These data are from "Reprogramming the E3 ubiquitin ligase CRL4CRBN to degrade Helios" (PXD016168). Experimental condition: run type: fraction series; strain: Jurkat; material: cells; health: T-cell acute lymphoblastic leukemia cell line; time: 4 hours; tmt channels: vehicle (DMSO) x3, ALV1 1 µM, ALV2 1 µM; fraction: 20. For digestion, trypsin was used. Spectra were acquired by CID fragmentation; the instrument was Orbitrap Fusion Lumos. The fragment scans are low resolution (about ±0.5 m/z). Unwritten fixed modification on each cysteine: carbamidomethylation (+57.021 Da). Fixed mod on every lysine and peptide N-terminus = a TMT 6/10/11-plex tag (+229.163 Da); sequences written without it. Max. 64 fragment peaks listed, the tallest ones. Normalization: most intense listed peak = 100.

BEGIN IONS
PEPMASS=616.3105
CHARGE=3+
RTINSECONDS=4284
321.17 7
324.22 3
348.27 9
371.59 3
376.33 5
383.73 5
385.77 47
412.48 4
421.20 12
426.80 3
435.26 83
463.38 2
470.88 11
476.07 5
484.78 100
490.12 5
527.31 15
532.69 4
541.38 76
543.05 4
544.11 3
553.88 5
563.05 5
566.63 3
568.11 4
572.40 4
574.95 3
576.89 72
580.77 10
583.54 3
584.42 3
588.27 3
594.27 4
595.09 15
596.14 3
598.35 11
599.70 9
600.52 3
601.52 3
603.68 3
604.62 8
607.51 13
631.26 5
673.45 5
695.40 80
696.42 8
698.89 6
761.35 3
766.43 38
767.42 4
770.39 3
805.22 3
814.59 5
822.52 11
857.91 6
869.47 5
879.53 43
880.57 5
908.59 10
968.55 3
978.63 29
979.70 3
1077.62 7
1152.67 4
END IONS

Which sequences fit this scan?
{"CHNEVVLAPM[+15.9949]FER": "very strong"}

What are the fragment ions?
| m/z | ion |
|---|---|
| 598.35 | y(4) |
| 695.40 | y(5) +P |
| 348.27 | y(5)^2 |
| 766.43 | y(6) +A |
| 383.73 | y(6)^2 |
| 879.53 | y(7) +L |
| 978.63 | y(8) +V |
| 1077.62 | y(9) +V |
| 527.31 | b(2) +CH |
| 770.39 | b(4) +NE |
| 385.77 | b(4)^2 |
| 869.47 | b(5) +V |
| 435.26 | b(5)^2 |
| 968.55 | b(6) +V |
| 484.78 | b(6)^2 |
| 541.38 | b(7)^2 +L |
| 1152.67 | b(8) +A |
| 576.89 | b(8)^2 |
| 698.89 | b(10)^2 +PM[+15.9949] |
| 595.09 | y(10)-H2O^2 |
| 696.42 | y(5)+i |
| 767.42 | y(6)+i |
| 880.57 | y(7)+i |
| 979.70 | y(8)+i |

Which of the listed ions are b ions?
b2, b4, b5, b6, b7, b8 and b10.

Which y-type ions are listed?
y4, y5, y6, y7, y8 and y9.

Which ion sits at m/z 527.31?
The peak at m/z 527.31 belongs to b(2), i.e. the first 2 residues (CH), charge 1+.

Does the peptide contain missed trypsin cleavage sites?
Count: 0.